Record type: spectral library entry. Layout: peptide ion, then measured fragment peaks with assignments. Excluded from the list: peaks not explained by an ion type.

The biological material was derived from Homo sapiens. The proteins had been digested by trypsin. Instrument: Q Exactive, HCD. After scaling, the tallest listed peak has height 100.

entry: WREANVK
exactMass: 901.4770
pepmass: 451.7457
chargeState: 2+
MZ: [101.107,112.087,129.102,130.086,147.113,159.091,228.170,246.181,315.130,320.646,326.160,329.159,343.188,360.222,431.259,442.740,443.233,455.203,472.230,515.272,526.240,543.266,560.300,629.314,640.281,657.309,699.376,716.405,728.382,739.353,756.377]
int: [1.48,1.99,45.47,33.83,41.49,7.77,1.49,8.08,1.12,8.17,5.90,5.24,4.02,1.15,2.16,1.91,11.00,1.22,3.41,2.98,2.50,9.70,6.13,8.71,5.94,100.00,1.89,2.03,70.14,3.32,28.92]
assignment: ["immonium K","immonium R-NH3","y1-H2O","y1-NH3","y1","immonium W","y2-H2O","y2","int EAN","b5-NH3(2+)","b2-NH3","b5(2+)","b2","y3","y4","parent-H2O(2+)","parent-NH3(2+)","b3-NH3","b3","a4","b4-NH3","b4","y5","a5","b5-NH3","b5","y6-NH3","y6","a6","b6-NH3","b6"]
ID confidence: secure, 99%

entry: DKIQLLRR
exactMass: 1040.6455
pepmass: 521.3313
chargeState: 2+
MZ: [112.087,158.093,175.119,226.119,227.103,244.129,329.218,339.203,357.213,399.769,455.304,463.816,485.274,512.323,512.817,540.360,557.388,668.418,685.444,781.501,867.546]
int: [7.18,4.18,67.00,25.70,16.75,19.90,5.65,7.30,16.20,12.95,8.80,100.00,5.03,9.88,47.41,8.80,5.76,22.39,10.91,20.54,19.34]
assignment: ["immonium R-NH3","y1-NH3","y1","b2-H2O","b2-NH3","b2","a3","b3-H2O","b3","y6(2+)","y7-NH3(2+)","y7(2+)","b4","parent-H2O(2+)","parent-NH3(2+)","y4-NH3","y4","y5-NH3","y5","y6-NH3","b7"]
ID confidence: secure, 98%

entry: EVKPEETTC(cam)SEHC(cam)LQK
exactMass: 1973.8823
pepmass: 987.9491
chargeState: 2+
MZ: [129.102,199.107,201.123,211.107,227.102,228.171,229.118,257.161,258.145,275.171,339.203,356.145,357.213,388.255,436.255,454.264,457.192,484.240,548.285,558.242,565.296,583.307,685.344,694.338,696.795,712.348,761.317,785.315,794.320,796.363,800.839,809.843,814.385,841.858,850.865,864.885,873.890,901.419,905.884,914.439,914.891,923.426,978.940,1044.421,1061.447,1162.496,1246.506,1263.543,1272.541,1290.547,1374.572,1392.584,1409.593,1427.607,1503.610,1521.630,1569.622,1587.636,1600.672,1618.681,1682.718,1700.714,1746.782]
int: [100.00,1.50,7.98,1.69,2.86,2.79,2.64,3.16,4.21,4.59,3.05,3.80,3.75,3.75,1.35,1.06,2.02,1.48,8.66,1.11,1.53,1.59,10.45,2.40,2.74,2.49,1.85,2.24,2.12,1.31,7.60,42.68,2.88,2.51,2.50,5.26,34.57,5.22,4.70,1.55,7.51,5.79,45.80,1.12,7.06,8.14,1.08,13.00,1.55,1.79,1.28,9.18,1.94,2.87,1.04,4.45,1.30,2.21,5.03,73.63,1.97,1.87,1.45]
assignment: ["y1-H2O","int PE-CO","a2","b2-H2O","int PE","int VK","b2","y2-H2O","y2-NH3","y2","b3-H2O","int PEE","b3","y3","b4-H2O","b4","int PEET","int KPEE","y4","int PEETT","b5-H2O","b5","y5","b6-H2O","y11(2+)","b6","y12(2+)","b13-H2O(2+)","b13(2+)","b7-NH3","y13-H2O(2+)","y13(2+)","y6","b14-H2O(2+)","b14(2+)","y14-H2O(2+)","y14(2+)","y7","b15-H2O(2+)","b8","b15(2+)","y15(2+)","parent-H2O(2+)","y8-NH3","y8","y9","y10-NH3","y10","b11-H2O","b11","y11-H2O","y11","b12-H2O","b12","y12-H2O","y12","b13-H2O","b13","y13-H2O","y13","b14-H2O","b14","y14"]
ID confidence: secure, 99%

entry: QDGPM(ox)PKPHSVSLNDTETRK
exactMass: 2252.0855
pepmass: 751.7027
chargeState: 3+
MZ: [101.071,110.071,129.102,216.097,226.081,226.155,227.066,235.119,244.093,301.113,381.140,404.261,460.266,493.729,494.223,527.190,528.176,532.272,533.301,537.246,537.738,547.297,586.779,587.274,595.783,625.320,630.290,630.789,634.351,670.673,686.834,693.851,730.367,733.865,742.377,745.697,746.029,749.377,801.867,845.945,854.951,863.420,944.997,959.474,973.510,976.504,976.993,987.432,1005.507,1031.019,1046.509,1063.017,1063.535,1162.604,1249.637,1483.749]
int: [8.66,6.41,14.17,4.91,6.99,11.99,9.23,18.73,11.18,5.89,10.46,18.42,4.90,5.59,12.10,5.11,7.93,7.71,6.03,6.82,15.04,5.47,9.34,10.74,4.25,5.98,8.98,11.40,27.98,25.24,4.20,4.63,14.32,4.99,28.12,39.23,100.00,21.26,4.78,4.31,22.28,57.57,4.66,4.88,12.27,27.66,6.65,4.43,15.34,6.40,9.69,4.25,71.88,22.85,20.86,7.92]
assignment: ["a1","immonium H","y1-H2O","a2","b2-H2O","int PK","b2-NH3","int PH","b2","b3","b4-NH3","y3","int PKPH","b9-H2O(2+)","b9-NH3(2+)","b5-H2O","b5-NH3","y9(2+)","y4","b10-H2O(2+)","b10-NH3(2+)","int PKPHS","b11-H2O(2+)","b11-NH3(2+)","b11(2+)","y11(2+)","b12-H2O(2+)","b12-NH3(2+)","y5","y18(3+)","b13-H2O(2+)","y12(2+)","parent-CH4SO(3+)","y13-NH3(2+)","y13(2+)","parent-H2O(3+)","parent-NH3(3+)","y6","b15-NH3(2+)","y15-H2O(2+)","y15(2+)","y7","y17-CH4SO(2+)","y8-NH3","y18-CH4SO(2+)","y8","y17(2+)","b9-NH3","y18(2+)","y19-CH4SO(2+)","y9-NH3","y19(2+)","y9","y10","y11","y13"]
ID confidence: secure, 99%